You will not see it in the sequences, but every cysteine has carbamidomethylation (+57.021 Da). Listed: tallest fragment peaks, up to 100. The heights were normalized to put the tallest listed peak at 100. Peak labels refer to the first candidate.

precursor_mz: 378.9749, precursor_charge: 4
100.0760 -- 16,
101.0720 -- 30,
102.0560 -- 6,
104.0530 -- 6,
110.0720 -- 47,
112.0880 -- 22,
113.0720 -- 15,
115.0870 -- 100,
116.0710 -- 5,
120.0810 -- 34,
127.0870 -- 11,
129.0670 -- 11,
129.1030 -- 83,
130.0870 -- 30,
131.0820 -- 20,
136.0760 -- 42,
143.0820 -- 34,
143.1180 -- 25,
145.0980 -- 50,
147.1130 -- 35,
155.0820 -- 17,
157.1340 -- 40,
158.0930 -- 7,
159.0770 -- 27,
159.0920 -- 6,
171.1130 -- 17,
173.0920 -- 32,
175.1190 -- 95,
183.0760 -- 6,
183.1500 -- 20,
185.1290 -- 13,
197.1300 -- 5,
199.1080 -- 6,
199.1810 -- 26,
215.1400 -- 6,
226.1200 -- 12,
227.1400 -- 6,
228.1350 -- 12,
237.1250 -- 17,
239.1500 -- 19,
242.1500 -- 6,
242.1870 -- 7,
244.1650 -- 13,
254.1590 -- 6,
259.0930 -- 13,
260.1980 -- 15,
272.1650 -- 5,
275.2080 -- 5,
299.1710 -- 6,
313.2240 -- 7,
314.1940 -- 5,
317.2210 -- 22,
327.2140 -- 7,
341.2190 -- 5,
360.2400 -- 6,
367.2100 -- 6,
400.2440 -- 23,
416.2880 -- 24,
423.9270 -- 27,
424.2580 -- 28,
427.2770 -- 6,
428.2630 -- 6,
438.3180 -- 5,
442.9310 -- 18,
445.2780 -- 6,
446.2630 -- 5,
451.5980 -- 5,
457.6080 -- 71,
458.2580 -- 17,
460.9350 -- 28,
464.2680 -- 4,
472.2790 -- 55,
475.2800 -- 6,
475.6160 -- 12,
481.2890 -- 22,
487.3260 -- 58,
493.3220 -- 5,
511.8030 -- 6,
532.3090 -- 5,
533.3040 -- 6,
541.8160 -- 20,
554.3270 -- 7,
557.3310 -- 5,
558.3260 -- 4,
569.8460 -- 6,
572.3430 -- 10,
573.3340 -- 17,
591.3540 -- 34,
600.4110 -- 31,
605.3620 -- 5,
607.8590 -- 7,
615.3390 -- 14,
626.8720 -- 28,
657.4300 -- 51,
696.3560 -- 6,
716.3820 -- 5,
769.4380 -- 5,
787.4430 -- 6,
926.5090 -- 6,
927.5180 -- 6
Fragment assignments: imm(M) = 104.0530, imm(R-NH3) = 112.0880, a2+ = 115.0870, b2+ = 143.0820, y1-NH3+ = 158.0930, y1+ = 175.1190, b3-H2O+ = 226.1200, y2-NH3+ = 314.1940, internal AVR = 327.2140, y6++ = 367.2100, y10+++ = 400.2440, y11+++ = 423.9270, y11+++ 13C = 424.2580, y3-NH3+ = 427.2770, internal TAVR = 428.2630, y12+++ = 457.6080, internal GMLR = 458.2580, y8++ = 472.2790, y13+++ = 481.2890, y9-NH3++ = 541.8160, y4-H2O+ = 557.3310, y4-NH3+ = 558.3260, y10-NH3++ = 591.3540, y5-NH3+ = 615.3390, y11-NH3++ = 626.8720, y6-NH3+ = 716.3820
Ranked matches:
#1 AATAVRPITGMLRR	confident
Formula: C64H117N23O17S
Precursor error: -0.9 ppm
Cleavages seen: 7 of 13
Protein's organism: Neurospora crassa

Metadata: The material is from Neurospora crassa. Experimental condition: strain: FGSC 2489; genotype: wild type; medium: Vogel's salts, pre-grown on 2% sucrose; treatment: cellobiose; dose: 0.5%; time: 2 minute. The proteins had been digested by trypsin. Acquired on Q Exactive.